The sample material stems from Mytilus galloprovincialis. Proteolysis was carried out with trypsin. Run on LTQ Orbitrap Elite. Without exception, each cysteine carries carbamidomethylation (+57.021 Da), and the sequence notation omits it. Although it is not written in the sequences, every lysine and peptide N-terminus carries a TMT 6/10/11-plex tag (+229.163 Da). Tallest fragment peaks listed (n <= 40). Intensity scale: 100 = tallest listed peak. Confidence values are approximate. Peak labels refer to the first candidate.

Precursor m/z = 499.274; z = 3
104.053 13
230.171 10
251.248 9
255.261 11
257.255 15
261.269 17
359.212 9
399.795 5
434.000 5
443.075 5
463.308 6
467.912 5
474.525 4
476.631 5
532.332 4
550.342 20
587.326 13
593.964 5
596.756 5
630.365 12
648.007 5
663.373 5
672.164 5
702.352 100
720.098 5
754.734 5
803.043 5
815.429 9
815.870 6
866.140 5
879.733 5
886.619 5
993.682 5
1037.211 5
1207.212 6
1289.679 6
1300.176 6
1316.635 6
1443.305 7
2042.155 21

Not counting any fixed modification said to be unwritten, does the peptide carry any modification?
The answer is no.

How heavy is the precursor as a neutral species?
1494.800 Da = 3 × (m/z − 1.00728).

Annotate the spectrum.
463.308: y2, 550.342: y3, 359.212: b1, 587.326: b3, 702.352: b4, 815.429: b5, 532.332: y3-H2O, 663.373: y4-H2O, 104.053: imm(M), 230.171: whole tag

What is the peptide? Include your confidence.
ELDDLMSSK
Reliability: high, 99%

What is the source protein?
Myosin heavy chain (MGAL_10B062845, A0A8B6EPW8), residues 1037 to 1045.

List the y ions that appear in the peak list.
y2 and y3.

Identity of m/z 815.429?
The identity of the m/z 815.429 peak is b5: the first 5 residues (ELDDL), charge 1+.

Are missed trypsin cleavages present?
None were missed.